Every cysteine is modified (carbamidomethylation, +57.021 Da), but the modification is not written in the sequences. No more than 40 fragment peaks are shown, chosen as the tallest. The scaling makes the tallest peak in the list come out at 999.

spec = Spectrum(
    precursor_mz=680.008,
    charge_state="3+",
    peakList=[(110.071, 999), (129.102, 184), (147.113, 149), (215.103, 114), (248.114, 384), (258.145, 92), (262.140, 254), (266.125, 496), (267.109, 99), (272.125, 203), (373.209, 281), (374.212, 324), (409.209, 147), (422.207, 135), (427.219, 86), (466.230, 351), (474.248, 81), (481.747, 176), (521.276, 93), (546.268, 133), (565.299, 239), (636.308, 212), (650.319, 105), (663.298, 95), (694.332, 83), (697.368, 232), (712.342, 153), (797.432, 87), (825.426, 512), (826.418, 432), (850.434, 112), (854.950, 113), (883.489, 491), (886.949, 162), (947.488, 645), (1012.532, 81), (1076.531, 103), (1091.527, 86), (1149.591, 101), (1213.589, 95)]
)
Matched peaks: immonium H 110.071 | y1-H2O 129.102 | y1 147.113 | b3-H2O 248.114 | y2-NH3 258.145 | b3 266.125 | int HE 267.109 | y3 422.207 | int EPSI 427.219 | y8++ 474.248 | b9++ 481.747 | y4 521.276 | b10++ 546.268 | y5 650.319 | b7-H2O 694.332 | int PVSYLH 697.368 | b7 712.342 | a8 797.432 | b8 825.426 | b8 M+1 826.418 | y7 850.434 | y15-CH4SO++ 854.950 | y8-CH4SO 883.489 | y15++ 886.949 | y8 947.488 | y9-CH4SO 1012.532 | y9 1076.531 | b10 1091.527 | y10-CH4SO 1149.591 | y10 1213.589
Proposed peptide: GAHPVSYLHEPSIEVM[Oxidation]QK
Estimated probability: 0.99
Calculated mass: 2036.9990 Da
Observed mass: 2037.002 Da
Stretches of unproven order: G1-H3, P4-Y7, S12-I13, M16-Q17

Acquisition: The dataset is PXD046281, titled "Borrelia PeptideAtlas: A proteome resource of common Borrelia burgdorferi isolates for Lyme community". Sample: Borreliella burgdorferi. Experimental condition: run type: fraction series; strain: B31-5A4; extract: total proteome, high pH reversed-phase fractionation; fraction: fraction 4.